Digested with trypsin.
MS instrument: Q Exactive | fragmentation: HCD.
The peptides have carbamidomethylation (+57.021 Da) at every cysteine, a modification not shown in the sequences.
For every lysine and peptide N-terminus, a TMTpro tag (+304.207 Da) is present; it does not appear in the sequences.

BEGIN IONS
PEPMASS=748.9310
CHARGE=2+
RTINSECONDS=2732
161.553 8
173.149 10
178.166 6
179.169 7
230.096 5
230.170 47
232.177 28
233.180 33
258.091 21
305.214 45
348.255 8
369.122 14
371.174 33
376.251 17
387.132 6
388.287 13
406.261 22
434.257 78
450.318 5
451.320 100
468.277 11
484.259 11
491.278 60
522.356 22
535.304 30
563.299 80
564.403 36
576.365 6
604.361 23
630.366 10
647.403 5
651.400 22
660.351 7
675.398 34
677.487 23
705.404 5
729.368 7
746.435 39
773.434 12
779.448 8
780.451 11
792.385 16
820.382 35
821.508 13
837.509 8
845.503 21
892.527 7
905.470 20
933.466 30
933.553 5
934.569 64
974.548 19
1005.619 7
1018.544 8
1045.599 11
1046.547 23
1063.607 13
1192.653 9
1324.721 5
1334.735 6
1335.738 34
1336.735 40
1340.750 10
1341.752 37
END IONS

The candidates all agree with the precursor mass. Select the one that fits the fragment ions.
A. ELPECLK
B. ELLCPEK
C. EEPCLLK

C (EEPCLLK). Matches among the b and y ions: 7 for A, 4 for B and 12 for C.

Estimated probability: 0.90
Fragment ions: 451.320 is y1, 563.299 is b2, 434.257 is b1, 934.569 is y5, 305.214 is cleaved tag, 564.403 is y2, 820.382 is b4, 371.174 is internal-PCL, 933.466 is b5, 535.304 is a2, 1046.547 is b6, 677.487 is y3, 406.261 is a1, 905.470 is a5, 792.385 is a4, 369.122 is internal-EPC-H2O, 1063.607 is y6, 1045.599 is y6-H2O, 484.259 is internal-PCLL, 837.509 is y4, 660.351 is b3, 387.132 is internal-EPC
Likely also present: ADLAAVEAK (2+, m/z 748.45): 491.278 is b2, 522.356 is y2, 604.361 is b3, 651.400 is y3, 675.398 is b4, 746.435 is b5, 821.508 is y5, 845.503 is b6, 974.548 is b7, 1005.619 is y7